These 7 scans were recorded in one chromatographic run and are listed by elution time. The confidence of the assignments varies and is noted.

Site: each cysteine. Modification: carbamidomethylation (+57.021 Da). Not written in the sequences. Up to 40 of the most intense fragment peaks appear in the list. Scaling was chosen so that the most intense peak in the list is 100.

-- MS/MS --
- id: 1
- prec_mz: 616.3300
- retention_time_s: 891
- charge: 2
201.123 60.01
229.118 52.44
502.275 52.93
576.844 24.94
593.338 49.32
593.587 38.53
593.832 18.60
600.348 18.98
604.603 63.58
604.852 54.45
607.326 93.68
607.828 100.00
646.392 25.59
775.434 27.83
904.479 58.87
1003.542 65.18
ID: EVVEEEK[GG]KK
Certainty: 60%
Other contenders: EVVEEEKK[GG]K - 35%
Annotated peaks under the best match:
ion	m/z
p-NH3++	607.828
p-H2O++	607.326
y7	1003.542
a2	201.123
y6	904.479
y7++	502.275
b2	229.118
y5	775.434
y4	646.392

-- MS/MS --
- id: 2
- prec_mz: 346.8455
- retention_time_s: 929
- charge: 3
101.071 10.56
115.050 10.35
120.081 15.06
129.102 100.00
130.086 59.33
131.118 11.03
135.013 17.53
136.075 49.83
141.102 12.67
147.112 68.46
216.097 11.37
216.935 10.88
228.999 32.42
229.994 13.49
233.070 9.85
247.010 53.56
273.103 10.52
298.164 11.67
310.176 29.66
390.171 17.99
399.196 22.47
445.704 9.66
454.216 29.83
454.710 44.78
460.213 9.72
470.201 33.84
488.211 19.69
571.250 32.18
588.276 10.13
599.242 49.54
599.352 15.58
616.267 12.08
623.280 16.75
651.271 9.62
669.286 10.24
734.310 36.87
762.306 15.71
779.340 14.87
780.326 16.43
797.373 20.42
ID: IQSDREYK
Certainty: 50%
Other contenders: LQSDREYK - 50%
Annotated peaks under the best match:
ion	m/z
y1-H2O	129.102
y1	147.112
y1-NH3	130.086
Imm-Y	136.075
y7-NH3++	454.710
y7-H2O++	454.216
y2	310.176
y6++	399.196
y6	797.373
int. SDRE	488.211
y4++	298.164
Imm-Q	101.071

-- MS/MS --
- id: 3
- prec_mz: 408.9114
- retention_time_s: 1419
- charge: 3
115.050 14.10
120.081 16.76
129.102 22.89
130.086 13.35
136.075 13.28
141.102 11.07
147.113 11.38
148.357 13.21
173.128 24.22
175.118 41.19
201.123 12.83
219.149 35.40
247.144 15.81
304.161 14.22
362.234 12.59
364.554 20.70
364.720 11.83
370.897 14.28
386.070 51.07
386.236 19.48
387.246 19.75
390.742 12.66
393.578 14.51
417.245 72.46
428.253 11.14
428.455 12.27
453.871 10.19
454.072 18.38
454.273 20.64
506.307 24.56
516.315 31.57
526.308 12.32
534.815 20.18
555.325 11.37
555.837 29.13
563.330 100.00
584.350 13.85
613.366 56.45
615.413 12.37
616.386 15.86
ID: VNRK[GG]PVIER
Certainty: 99%
Molecular formula: C52H93N19O15
Theoretical neutral mass: 1223.7099 Da
Error: +2.1 ppm
Backbone bonds with an ion: 8 of 8
Residues whose order the peaks leave open: none
Annotated peaks:
ion	m/z
y8++	563.330
y3	417.245
y5	613.366
y1	175.118
y4	516.315
y7++	506.307
y2	304.161
y6++	428.253

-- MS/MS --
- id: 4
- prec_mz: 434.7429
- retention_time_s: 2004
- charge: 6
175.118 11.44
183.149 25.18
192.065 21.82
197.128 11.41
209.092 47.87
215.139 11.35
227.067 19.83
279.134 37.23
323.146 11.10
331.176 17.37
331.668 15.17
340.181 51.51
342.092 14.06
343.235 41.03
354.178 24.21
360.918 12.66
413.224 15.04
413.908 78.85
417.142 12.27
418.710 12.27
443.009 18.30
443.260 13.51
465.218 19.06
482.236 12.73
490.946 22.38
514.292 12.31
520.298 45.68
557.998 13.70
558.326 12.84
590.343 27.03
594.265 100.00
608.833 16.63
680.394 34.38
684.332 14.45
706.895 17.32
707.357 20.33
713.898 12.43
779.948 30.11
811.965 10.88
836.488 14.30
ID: GQHAAEIQPLAQSHATKHK[GG]IPVK
Certainty: 55%
Other contenders: GQHAAEIQPLAQSHATK[GG]HKIPVK - 35%
Annotated peaks under the best match:
ion	m/z
b6	594.265
y13+++	520.298
y3	343.235
y11++	680.394
y13++	779.948
y15+++	590.343
b7++	354.178
b7	707.357
b5	465.218
y14++	836.488
y14+++	557.998
b3	323.146

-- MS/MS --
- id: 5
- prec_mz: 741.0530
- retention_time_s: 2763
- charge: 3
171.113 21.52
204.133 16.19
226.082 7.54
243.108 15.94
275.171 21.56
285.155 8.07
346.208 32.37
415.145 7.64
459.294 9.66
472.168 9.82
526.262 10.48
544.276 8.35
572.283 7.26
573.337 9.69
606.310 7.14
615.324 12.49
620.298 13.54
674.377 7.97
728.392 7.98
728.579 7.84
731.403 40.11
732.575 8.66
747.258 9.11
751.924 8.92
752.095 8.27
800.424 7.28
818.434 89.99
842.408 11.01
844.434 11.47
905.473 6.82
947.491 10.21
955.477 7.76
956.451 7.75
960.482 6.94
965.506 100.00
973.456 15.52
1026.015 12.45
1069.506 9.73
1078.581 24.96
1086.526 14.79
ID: AVNQDK[GG]KNMLFSGTNIAAGK
Certainty: 55%
Other contenders: AVNQDKK[GG]NMLFSGTNIAAGK - 45%
Annotated peaks under the best match:
ion	m/z
y10	965.506
y9	818.434
y8	731.403
y4	346.208
y11	1078.581
y3	275.171
b2	171.113
y2	204.133
int. NQ	243.108
y18++	1026.015
y10-H2O	947.491
y6	573.337
y5	459.294
b3	285.155
y7	674.377
y9-H2O	800.424
b9++	572.283
y17-NH3++	960.482

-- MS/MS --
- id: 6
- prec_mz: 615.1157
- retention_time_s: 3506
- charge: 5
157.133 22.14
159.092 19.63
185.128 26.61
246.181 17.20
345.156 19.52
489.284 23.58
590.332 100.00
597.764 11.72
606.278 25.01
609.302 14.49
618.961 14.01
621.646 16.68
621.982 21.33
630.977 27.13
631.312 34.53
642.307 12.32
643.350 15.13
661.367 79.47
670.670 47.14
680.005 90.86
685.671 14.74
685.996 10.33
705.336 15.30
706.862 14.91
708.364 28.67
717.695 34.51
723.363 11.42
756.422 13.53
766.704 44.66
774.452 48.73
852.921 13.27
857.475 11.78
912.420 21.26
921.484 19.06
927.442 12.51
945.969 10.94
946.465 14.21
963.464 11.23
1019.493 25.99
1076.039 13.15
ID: IAVGIHHAHHHYHHGWFIM[Oxidation]IATGWVK
Certainty: 90%
Molecular formula: C146H203N43O30S
Theoretical neutral mass: 3070.5402 Da
Error: +0.6 ppm
Backbone bonds with an ion: 10 of 25
Residues whose order the peaks leave open: I1-A2, V3-G15, G23-W24, V25-K26
Annotated peaks:
ion	m/z
y5	590.332
b17+++	680.005
y6	661.367
y7	774.452
b19+++	766.704
b16+++ isotope	631.312
b18+++	717.695
b16+++	630.977
b2	185.128
b17++	1019.493
y4	489.284
a2	157.133
Imm-W	159.092
int. TGW	345.156
y8	921.484
y2	246.181
y6-H2O	643.350
b16++ isotope	946.465
b15++	852.921
b18++	1076.039
b16++	945.969

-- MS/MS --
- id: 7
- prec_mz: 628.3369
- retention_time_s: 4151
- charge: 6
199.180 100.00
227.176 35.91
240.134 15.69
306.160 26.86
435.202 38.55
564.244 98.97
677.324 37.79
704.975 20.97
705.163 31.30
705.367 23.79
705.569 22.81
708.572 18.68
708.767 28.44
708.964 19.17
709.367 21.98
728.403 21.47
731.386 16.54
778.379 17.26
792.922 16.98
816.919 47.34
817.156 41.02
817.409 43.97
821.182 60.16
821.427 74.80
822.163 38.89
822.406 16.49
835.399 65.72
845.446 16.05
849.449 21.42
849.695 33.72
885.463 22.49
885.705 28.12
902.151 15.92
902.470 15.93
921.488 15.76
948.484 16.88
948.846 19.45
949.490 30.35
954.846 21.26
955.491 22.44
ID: LLGSIDIDHTQYKFGHTKVFFKAGLLGTLEEMR
Certainty: 90%
Molecular formula: C173H270N44O48S
Theoretical neutral mass: 3763.9760 Da
Error: +0.5 ppm
Backbone bonds with an ion: 9 of 32
Residues whose order the peaks leave open: G3-G24, M32-R33
Annotated peaks:
ion	m/z
a2	199.180
y4	564.244
y7	835.399
y3	435.202
y5	677.324
b2	227.176
y2	306.160
y6	778.379
y8	948.484
b24+++	902.151

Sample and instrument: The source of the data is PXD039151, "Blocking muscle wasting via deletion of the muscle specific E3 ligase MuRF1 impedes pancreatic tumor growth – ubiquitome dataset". Sample: Mus musculus. The study asks whether the muscle-specific E3 ubiquitin ligase MuRF1 is required for muscle wasting caused by pancreatic cancer. Wild-type and MuRF1 knockout mice received orthotopic KPC pancreatic tumor cells or saline (sham), and tibialis anterior muscles were collected over tumor progression. This dataset covers the ubiquitinome, measured on pooled muscle samples per group. Experimental condition: material: tibialis anterior muscle (pooled); extract: diGly (K-ε-GG) ubiquitin remnant peptide enrichment. Proteolysis: trypsin. The instrument was Orbitrap Fusion Lumos, and the fragmentation method was HCD.